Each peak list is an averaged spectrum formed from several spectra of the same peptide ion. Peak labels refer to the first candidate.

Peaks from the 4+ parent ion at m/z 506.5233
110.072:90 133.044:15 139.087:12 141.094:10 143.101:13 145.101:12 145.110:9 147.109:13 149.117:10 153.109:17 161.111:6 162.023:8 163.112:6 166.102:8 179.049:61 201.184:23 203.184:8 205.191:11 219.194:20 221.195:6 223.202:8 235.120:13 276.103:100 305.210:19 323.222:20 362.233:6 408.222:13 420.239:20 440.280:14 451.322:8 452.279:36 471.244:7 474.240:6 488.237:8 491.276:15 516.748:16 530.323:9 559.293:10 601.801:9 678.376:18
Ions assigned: H immonium (110.072) | C(cam) immonium (133.044) | y1 (179.049) | y2 (276.103) | intact tag (305.210) | b4++ (408.222) | b1 (452.279) | b5++ (488.237) | b6++ (516.748) | b8++ (601.801) | b3 (678.376)
Best match: [iTRAQ8plex]-FPEHC[Carbamidomethyl]GIGIK[iTRAQ8plex]PC[Carbamidomethyl] (99%)
Mods: an iTRAQ 8-plex tag on the N-terminus, carbamidomethylation on C5, an iTRAQ 8-plex tag on K10 and carbamidomethylation on C12
Formula: C76[13C]14H143N23[15N]2O23S2
Theoretical neutral mass: 2022.0640 Da
Protein's organism: Escherichia coli
Residues whose order the peaks leave open: P2-E3, I7-G8, I9-K10

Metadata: Taxonomy: Escherichia coli. Ions fragmented via HCD.